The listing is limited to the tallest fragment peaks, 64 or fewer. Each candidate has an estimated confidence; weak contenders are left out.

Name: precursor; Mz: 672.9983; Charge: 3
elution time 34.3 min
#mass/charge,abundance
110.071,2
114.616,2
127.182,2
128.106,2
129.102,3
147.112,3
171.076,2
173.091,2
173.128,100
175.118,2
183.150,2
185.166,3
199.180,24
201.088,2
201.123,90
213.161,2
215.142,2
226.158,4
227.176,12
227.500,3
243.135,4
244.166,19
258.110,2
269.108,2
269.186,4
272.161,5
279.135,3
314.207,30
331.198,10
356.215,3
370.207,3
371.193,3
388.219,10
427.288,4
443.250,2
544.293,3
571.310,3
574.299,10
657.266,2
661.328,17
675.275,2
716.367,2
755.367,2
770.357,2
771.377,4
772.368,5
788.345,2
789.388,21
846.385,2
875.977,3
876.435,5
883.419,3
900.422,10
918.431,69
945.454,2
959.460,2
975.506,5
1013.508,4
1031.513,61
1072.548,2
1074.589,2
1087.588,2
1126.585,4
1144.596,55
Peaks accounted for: 110.071 immonium H; 129.102 y1-H2O; 147.112 y1; 716.367 y6; 789.388 b16-NH3^2; 846.385 b9; 945.454 b10; 959.460 y8; 1072.548 y9
Suggested sequence: KEGGGGISC[+57.0215]VLQDGHVFEK - 0.90
Modifications: carbamidomethylation on C9 | Calculated monoisotopic mass: 2015.9735 Da | Error: -0.2 ppm | Intensity explained: 6% | From protein: Oxygen-dependent coproporphyrinogen-III oxidase, mitochondrial (CPOX, E1BKY9) | Residues: 179-197 | Species: Bos taurus | Neutral mass: 2015.973 Da | Stretches of unproven order: K1-C9, Q12-D13, G14-E18

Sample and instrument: The sample originates from Bos taurus. Conditions of this sample: strain: Holstein; material: rumen epithelium. The digesting enzyme was trypsin. The mass spectrometer used was Q Exactive HF, with HCD as the fragmentation method.